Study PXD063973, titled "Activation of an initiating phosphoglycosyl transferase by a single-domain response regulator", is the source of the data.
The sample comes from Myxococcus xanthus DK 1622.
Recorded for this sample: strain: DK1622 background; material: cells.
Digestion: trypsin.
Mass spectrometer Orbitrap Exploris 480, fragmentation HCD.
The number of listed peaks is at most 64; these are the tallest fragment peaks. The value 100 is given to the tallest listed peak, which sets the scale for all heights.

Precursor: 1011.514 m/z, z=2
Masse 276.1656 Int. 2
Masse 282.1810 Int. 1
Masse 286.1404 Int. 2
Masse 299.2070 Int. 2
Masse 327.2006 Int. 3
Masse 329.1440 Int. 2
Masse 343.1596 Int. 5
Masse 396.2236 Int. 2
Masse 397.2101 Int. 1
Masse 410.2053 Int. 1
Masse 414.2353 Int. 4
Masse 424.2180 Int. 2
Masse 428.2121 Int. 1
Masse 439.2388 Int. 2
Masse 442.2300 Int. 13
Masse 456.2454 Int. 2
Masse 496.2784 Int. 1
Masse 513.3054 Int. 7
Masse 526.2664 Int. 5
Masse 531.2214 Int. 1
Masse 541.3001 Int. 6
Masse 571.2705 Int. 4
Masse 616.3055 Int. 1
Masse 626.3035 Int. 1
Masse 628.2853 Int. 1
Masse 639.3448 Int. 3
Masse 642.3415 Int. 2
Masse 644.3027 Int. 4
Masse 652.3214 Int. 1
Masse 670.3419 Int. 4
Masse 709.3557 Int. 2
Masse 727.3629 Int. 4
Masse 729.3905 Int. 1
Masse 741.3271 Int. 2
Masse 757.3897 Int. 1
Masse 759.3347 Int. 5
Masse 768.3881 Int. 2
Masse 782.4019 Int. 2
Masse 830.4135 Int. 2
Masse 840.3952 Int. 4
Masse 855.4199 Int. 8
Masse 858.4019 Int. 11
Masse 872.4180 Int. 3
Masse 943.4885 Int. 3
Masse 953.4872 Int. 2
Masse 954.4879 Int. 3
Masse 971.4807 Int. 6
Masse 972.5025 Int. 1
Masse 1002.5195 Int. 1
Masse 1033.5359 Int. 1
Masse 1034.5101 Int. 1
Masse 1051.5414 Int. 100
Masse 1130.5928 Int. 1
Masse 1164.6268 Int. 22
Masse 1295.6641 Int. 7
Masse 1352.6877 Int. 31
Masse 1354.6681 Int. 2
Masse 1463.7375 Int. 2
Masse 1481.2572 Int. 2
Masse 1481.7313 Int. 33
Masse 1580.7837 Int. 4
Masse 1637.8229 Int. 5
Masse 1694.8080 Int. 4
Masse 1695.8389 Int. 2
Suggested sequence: VDLGGVEGMIPVSELSYTR
Reliability: near certain, 99%
Elemental formula: C88H144N22O30S
Explained intensity: 82%
Protein match: Ribosomal protein S1 family protein (MXAN_3559, Q1D6H1)
Location: 261-279
Taxon: Myxococcus xanthus
Precursor neutral mass: 2021.013 Da
Peptide ends: one end was not made by the enzyme
Fragment ions: 276.1656 = y(2)+ +TR, 526.2664 = y(4)+ +SY, 639.3448 = y(5)+ +L, 768.3881 = y(6)+ +E, 855.4199 = y(7)+ +S, 954.4879 = y(8)+ +V, 1051.5414 = y(9)+ +P, 1164.6268 = y(10)+ +I, 1295.6641 = y(11)+ +M, 1352.6877 = y(12)+ +G, 1481.7313 = y(13)+ +E, 1580.7837 = y(14)+ +V, 1637.8229 = y(15)+ +G, 442.2300 = b(5)+, 541.3001 = b(6)+ +V, 670.3419 = b(7)+ +E, 727.3629 = b(8)+ +G, 858.4019 = b(9)+ +M, 971.4807 = b(10)+ +I, 1033.5359 = y(9)-H2O+, 1034.5101 = y(9)-NH3+, 424.2180 = b(5)-H2O+, 709.3557 = b(8)-H2O+, 840.3952 = b(9)-H2O+, 414.2353 = a(5)+, 513.3054 = a(6)+, 642.3415 = a(7)+, 943.4885 = a(10)+, 286.1404 = int DLG, 327.2006 = int LGGV, 343.1596 = int DLGG